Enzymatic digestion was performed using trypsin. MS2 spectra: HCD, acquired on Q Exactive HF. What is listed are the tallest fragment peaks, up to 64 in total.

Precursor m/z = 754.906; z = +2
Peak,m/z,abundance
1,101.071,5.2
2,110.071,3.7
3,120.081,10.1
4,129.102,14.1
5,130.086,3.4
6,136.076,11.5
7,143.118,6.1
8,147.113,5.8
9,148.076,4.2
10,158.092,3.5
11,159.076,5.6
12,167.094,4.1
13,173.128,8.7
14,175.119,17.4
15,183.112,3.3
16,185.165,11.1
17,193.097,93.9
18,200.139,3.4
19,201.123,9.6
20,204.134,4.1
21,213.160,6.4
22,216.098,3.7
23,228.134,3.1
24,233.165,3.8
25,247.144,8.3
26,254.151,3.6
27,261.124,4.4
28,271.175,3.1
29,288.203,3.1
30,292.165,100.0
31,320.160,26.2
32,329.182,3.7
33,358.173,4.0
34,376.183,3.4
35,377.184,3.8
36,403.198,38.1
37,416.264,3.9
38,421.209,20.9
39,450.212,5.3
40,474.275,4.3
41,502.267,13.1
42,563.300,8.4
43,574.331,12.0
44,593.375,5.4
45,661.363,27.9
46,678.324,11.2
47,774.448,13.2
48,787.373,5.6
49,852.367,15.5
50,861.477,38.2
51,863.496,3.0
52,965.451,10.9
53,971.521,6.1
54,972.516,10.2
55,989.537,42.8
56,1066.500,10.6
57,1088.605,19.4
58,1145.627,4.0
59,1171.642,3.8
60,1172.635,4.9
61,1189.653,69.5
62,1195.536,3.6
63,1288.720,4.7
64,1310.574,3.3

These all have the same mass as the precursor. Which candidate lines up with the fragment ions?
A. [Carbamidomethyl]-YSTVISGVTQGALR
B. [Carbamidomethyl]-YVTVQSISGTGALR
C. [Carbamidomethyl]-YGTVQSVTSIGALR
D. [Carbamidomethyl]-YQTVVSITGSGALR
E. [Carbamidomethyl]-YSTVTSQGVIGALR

B, [Carbamidomethyl]-YVTVQSISGTGALR.

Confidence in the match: strong
Peaks accounted for:
101.071  Imm-Q
136.076  Imm-Y
158.092  y1-NH3
159.076  internal-GT
173.128  internal-VT-CO
175.119  y1
183.112  internal-VT-H2O
193.097  a1
200.139  internal-VQ-CO
201.123  internal-VT
216.098  internal-QS
228.134  internal-VQ
271.175  y2-NH3
288.203  y2
292.165  a2
320.160  b2
329.182  internal-TVQ
403.198  b3-H2O
416.264  y4
421.209  b3
502.267  b4-H2O
574.331  y6
661.363  y7
774.448  y8
861.477  y9
971.521  y10-H2O
972.516  y10-NH3
989.537  y10
1088.605  y11
1171.642  y12-H2O
1172.635  y12-NH3
1189.653  y12
1288.720  y13